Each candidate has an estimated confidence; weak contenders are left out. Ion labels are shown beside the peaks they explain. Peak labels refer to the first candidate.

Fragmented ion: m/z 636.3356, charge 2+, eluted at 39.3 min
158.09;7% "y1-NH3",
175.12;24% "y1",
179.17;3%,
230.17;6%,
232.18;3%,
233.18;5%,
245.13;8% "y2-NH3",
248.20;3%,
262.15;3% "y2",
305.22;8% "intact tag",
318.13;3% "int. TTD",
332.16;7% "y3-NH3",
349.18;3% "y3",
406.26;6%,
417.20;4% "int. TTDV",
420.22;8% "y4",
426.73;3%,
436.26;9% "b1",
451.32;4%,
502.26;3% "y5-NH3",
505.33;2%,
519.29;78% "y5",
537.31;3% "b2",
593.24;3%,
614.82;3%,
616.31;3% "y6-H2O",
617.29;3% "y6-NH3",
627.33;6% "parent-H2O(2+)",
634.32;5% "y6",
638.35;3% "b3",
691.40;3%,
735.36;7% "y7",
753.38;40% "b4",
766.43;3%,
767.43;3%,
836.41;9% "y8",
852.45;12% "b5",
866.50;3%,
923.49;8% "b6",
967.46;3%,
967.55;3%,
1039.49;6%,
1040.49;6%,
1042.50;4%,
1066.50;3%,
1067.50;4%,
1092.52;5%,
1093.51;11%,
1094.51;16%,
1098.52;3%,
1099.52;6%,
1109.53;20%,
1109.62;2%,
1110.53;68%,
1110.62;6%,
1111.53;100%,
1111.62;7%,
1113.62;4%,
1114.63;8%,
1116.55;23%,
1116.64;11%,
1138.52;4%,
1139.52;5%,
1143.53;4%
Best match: (tmtpro)-MTTDVASSR
Certainty: confident, 99%
Modifications: a TMTpro tag on the N-terminus; Elemental formula: C45[13C]7H91N13[15N]2O19S; Calculated monoisotopic mass: 1270.6512 Da; Precursor error: +4.3 ppm; Matched intensity: 41%; Source protein: Liprin-alpha-2 (Ppfia2, Q8BSS9)

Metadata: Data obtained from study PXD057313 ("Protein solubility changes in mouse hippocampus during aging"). The sample originates from Mus musculus. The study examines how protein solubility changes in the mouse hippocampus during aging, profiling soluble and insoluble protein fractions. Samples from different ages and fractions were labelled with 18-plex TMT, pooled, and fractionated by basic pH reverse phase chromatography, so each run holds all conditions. Experimental condition: run type: fraction series; material: hippocampus; fraction: 34. The proteins had been digested by trypsin. Fragmentation was carried out by HCD, with Orbitrap Exploris 480 as the instrument.